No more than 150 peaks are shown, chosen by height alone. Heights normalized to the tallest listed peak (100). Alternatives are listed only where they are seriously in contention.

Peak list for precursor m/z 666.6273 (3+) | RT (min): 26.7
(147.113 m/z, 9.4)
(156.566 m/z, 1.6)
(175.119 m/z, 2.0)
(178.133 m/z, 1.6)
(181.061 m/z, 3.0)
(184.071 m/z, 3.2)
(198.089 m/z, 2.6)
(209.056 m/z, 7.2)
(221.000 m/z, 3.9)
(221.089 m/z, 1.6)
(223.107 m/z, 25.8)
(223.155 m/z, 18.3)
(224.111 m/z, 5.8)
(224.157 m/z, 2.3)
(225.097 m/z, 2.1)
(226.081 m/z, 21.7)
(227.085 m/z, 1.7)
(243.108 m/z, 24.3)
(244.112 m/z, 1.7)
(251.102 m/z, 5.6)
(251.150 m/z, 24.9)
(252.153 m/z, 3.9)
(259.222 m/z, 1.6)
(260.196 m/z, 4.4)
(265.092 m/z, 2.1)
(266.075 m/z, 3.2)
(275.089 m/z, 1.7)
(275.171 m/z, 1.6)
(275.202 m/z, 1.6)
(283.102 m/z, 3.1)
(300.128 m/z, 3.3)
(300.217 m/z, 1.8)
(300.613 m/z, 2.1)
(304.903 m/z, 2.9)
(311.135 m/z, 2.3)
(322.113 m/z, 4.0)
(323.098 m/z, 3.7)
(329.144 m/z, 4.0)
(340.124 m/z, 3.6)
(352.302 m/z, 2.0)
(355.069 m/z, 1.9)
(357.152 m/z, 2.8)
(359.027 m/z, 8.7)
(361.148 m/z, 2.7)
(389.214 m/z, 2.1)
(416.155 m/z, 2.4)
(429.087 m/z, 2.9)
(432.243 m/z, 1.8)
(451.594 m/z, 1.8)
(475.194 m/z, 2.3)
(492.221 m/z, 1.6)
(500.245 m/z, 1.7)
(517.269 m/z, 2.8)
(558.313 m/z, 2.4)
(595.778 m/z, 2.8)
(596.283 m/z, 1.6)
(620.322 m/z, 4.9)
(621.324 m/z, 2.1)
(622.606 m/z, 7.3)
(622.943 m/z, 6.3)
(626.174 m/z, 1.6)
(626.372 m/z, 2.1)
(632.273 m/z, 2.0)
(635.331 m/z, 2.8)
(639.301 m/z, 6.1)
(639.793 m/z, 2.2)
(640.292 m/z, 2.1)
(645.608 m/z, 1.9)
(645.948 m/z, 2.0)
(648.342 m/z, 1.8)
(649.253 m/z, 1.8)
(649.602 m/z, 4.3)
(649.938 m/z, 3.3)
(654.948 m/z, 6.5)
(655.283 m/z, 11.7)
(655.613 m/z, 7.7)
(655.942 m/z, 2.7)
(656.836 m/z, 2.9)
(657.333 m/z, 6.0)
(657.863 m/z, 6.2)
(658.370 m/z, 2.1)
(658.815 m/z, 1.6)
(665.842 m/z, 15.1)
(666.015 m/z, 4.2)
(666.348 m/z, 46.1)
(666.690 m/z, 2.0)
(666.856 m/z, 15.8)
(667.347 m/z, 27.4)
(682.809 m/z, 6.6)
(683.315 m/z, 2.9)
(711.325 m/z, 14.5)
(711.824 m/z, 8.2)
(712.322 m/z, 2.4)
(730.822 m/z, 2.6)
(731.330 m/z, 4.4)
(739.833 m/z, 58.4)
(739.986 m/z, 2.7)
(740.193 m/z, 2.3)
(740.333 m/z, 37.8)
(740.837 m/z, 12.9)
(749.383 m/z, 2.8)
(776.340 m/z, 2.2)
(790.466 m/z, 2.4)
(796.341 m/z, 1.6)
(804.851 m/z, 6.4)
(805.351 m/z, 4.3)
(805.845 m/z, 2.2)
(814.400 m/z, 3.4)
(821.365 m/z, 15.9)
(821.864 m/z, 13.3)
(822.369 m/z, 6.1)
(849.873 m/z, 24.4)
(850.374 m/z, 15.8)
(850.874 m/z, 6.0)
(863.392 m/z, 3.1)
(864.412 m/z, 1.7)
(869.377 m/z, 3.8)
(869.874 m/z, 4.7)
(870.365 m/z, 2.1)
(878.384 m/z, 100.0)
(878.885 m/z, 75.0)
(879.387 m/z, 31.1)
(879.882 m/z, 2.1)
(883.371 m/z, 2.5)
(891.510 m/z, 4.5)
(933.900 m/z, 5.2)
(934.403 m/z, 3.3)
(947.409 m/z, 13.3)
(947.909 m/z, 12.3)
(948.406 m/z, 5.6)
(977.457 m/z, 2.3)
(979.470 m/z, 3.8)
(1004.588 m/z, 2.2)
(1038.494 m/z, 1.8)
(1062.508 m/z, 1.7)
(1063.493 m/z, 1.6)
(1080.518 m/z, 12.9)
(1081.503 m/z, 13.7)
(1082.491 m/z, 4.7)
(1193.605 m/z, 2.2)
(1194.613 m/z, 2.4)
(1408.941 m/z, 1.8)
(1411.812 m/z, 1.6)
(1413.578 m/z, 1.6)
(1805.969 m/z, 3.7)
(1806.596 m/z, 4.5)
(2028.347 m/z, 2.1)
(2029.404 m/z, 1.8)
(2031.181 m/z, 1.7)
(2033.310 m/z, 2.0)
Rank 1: NQGGYGGSSSSSSYGSGRRF
Confidence in the match: 90%
Mods: none
Theoretical neutral mass: 1996.8623 Da
Matched intensity: 53%
Cleavages seen: 8 of 19
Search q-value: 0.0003
Precursor neutral mass: 1996.860 Da
Fragment matches: y18++ 878.384, y18++ M+1 878.885, y15++ 739.833, y15++ M+1 740.333, y18++ M+2 879.387, internal SY-CO 223.107, y17++ 849.873, b2+ 243.108, b2-NH3+ 226.081, y16++ 821.365, y17++ M+1 850.374, y14++ 711.325, y16++ M+1 821.864, y15++ M+2 740.837, y14++ M+1 711.824, y13++ 682.809, y16++ M+2 822.369, y12++ 639.301, y17++ M+2 850.874, internal SY-CO M+1 224.111, internal SY 251.102, y19-NH3++ 933.900, y18-NH3++ 869.874, y15-NH3++ 731.330, y18-H2O++ 869.377, b4-NH3+ 340.124, b3+ 300.128, y19-NH3++ M+1 934.403, b3-NH3+ 283.102, y13++ M+1 683.315, y11++ 595.778, b4+ 357.152, y15-H2O++ 730.822, y14++ M+2 712.322, b2-H2O+ 225.097, y18++ M+3 879.882, b2+ M+1 244.112, b2-NH3+ M+1 227.085, y11++ M+1 596.283

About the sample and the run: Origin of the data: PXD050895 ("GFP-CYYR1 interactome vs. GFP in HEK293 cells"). The sample material stems from Homo sapiens. Conditions of this sample: strain: HEK293; material: cell lysate; extract: GFP-Trap affinity pull-down. Proteolysis was carried out with trypsin. Mass spectrometer: Q Exactive HF-X. Fragmentation method: HCD.